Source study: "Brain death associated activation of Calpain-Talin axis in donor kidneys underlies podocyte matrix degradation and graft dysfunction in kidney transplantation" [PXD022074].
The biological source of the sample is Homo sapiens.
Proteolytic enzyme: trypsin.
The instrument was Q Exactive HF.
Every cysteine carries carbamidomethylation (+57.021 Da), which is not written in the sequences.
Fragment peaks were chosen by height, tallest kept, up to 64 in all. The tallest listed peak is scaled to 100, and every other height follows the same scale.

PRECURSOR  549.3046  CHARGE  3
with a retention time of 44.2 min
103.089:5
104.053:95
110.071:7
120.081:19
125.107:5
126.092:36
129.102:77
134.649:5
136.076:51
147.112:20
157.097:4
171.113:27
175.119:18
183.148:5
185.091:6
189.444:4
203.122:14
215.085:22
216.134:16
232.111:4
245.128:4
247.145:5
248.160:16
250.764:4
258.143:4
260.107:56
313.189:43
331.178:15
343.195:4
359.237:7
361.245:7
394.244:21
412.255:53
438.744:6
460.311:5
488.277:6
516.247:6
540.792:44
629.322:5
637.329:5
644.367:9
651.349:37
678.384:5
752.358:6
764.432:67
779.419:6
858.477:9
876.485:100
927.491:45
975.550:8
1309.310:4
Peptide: AGMVPSKVPTSMVLTK
Confidence: almost certain, 99%
Modified residues: none
Formula: C72H128N18O21S2
Precursor error: -1.4 ppm
Intensity explained: 47%
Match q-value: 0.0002
Source protein: Mitochondrial antiviral-signaling protein (MAVS, Q7Z434)
Measured neutral mass: 1644.892 Da
Explained peaks:
103.089:5 [?]
104.053:95 [immonium M]
110.071:7 [?]
120.081:19 [?]
125.107:5 [?]
126.092:36 [?]
129.102:77 [y(1)-H2O]
134.649:5 [?]
136.076:51 [?]
147.112:20 [y(1)]
157.097:4 [?]
171.113:27 [?]
175.119:18 [?]
183.148:5 [?]
185.091:6 [?]
189.444:4 [?]
203.122:14 [?]
215.085:22 [?]
216.134:16 [?]
232.111:4 [a(3)]
245.128:4 [?]
247.145:5 [?]
248.160:16 [y(2)]
250.764:4 [?]
258.143:4 [?]
260.107:56 [b(3)]
313.189:43 [?]
331.178:15 [y(6)-NH3++]
343.195:4 [?]
359.237:7 [?]
361.245:7 [y(3)]
394.244:21 [?]
412.255:53 [internal VPSK]
438.744:6 [y(8)++]
460.311:5 [y(4)]
488.277:6 [y(9)++]
516.247:6 [internal PTSMV]
540.792:44 [?]
629.322:5 [?]
637.329:5 [?]
644.367:9 [y(12)++]
651.349:37 [?]
678.384:5 [y(6)]
752.358:6 [?]
764.432:67 [?]
779.419:6 [?]
858.477:9 [y(8)-H2O]
876.485:100 [y(8)]
927.491:45 [?]
975.550:8 [y(9)]
1309.310:4 [?]